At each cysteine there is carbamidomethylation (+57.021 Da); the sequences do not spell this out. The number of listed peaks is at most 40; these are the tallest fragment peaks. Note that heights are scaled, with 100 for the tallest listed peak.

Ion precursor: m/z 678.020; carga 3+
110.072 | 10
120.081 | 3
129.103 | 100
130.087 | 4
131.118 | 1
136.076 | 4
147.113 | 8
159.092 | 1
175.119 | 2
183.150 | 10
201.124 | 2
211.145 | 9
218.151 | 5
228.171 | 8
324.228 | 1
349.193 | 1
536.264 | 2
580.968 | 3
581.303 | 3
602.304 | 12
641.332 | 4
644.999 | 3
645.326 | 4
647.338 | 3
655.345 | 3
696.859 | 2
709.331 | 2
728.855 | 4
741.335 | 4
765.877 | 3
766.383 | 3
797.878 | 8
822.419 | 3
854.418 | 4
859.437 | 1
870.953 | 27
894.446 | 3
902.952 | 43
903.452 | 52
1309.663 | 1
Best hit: VKPLLQVSRQEEEM(ox)MAK (prob. 85%)
PTMs: oxidation on M14
Calculated monoisotopic mass: 2031.0493 Da
Share of listed intensity explained: 80%
Bond coverage: 8 of 16
Protein's organism: Homo sapiens
Measured neutral mass: 2031.038 Da
Fragment assignments: 129.103: y(1)-H2O; 130.087: y(1)-NH3; 147.113: y(1); 201.124: y(2)-NH3; 211.145: b(2)-NH3; 218.151: y(2); 228.171: b(2); 324.228: internal-PLL; 349.193: y(3); 602.304: y(15)³⁺; 644.999: y(16)³⁺; 741.335: y(12)²⁺; 797.878: y(13)²⁺; 854.418: y(14)²⁺; 870.953: y(15)-CH4SO²⁺; 894.446: y(15)-NH3²⁺; 902.952: y(15)²⁺; 903.452: y(15)²⁺ M+1

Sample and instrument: Organism: Homo sapiens. Sample conditions: material: cells; extract: HLA class I bound peptides (immunoprecipitation); fraction: SCX fraction 3. Fragmentation by HCD.